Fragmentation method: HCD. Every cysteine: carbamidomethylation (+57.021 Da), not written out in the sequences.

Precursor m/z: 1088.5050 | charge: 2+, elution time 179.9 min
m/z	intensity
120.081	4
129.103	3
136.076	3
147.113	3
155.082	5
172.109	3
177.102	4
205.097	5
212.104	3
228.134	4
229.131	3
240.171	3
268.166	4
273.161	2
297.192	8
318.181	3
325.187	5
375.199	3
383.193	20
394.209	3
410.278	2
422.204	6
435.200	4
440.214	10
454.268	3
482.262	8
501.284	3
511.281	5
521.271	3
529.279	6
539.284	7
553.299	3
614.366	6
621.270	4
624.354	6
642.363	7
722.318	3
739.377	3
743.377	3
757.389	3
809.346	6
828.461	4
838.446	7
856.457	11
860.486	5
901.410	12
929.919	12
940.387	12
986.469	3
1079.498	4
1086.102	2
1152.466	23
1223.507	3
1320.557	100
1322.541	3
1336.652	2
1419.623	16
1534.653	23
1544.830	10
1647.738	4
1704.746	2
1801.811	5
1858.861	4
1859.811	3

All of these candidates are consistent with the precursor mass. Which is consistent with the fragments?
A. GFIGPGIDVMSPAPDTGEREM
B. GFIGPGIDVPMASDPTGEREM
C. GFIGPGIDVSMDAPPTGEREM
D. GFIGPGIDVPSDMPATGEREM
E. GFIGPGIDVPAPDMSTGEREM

E
For the b and y ions, the match counts are 20 for A, 21 for B, 20 for C, 21 for D and 23 for E.

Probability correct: 99%
Interpreted peaks: [(435.200, "y3"), (621.270, "y5"), (722.318, "y6"), (809.346, "y7"), (940.387, "y8"), (1152.466, "y10"), (1223.507, "y11"), (1320.557, "y12"), (1419.623, "y13"), (1534.653, "y14"), (1647.738, "y15"), (1704.746, "y16"), (1801.811, "y17"), (901.410, "y17++"), (929.919, "y18++"), (986.469, "y19++"), (205.097, "b2"), (318.181, "b3"), (375.199, "b4"), (529.279, "b6"), (642.363, "b7"), (757.389, "b8"), (856.457, "b9"), (624.354, "b7-H2O"), (739.377, "b8-H2O"), (838.446, "b9-H2O"), (177.102, "a2"), (501.284, "a6"), (614.366, "a7"), (828.461, "a9"), (1079.498, "parent-H2O++"), (155.082, "internal GP"), (212.104, "internal GPG"), (268.166, "internal IGP"), (325.187, "internal IGPG"), (383.193, "internal PGID"), (482.262, "internal PGIDV"), (120.081, "immonium F")]